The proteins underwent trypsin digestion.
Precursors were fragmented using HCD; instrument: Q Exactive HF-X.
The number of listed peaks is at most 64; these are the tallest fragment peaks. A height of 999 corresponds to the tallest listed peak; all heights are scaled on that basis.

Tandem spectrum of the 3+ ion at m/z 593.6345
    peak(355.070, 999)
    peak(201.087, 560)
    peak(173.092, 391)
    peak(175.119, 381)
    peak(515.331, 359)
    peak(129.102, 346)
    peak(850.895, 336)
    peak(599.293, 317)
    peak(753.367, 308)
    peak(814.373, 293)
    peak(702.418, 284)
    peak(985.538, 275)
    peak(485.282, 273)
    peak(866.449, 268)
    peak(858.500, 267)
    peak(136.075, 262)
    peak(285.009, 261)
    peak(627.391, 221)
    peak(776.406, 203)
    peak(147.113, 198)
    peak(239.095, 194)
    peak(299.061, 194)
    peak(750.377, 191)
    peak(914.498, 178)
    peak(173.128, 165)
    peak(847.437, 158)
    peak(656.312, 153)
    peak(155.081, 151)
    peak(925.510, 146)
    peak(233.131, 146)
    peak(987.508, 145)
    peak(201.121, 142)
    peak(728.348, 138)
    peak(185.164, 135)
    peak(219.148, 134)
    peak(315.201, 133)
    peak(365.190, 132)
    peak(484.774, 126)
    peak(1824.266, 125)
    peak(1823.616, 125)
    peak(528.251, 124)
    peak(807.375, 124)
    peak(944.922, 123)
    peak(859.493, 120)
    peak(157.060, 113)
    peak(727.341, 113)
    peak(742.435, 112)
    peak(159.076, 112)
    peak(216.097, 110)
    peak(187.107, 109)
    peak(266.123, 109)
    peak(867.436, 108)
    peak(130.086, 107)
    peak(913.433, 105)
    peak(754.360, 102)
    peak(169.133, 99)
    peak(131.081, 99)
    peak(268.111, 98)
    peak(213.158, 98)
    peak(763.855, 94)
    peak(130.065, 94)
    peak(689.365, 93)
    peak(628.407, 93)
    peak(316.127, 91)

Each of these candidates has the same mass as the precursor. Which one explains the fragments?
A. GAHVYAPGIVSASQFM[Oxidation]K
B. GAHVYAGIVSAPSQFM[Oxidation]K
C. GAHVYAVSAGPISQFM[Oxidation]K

A, i.e. GAHVYAPGIVSASQFM[Oxidation]K.

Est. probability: 0.99
Peak annotations: 129.102 y1-H2O, 599.293 b6, 753.367 b8, 814.373 y7, 866.449 b9, 136.075 imm Y, 147.113 y1, 750.377 y7-CH4SO, 656.312 y5, 365.190 b4, 528.251 b5, 727.341 y6, 266.123 b3, 130.086 y1-NH3, 913.433 y8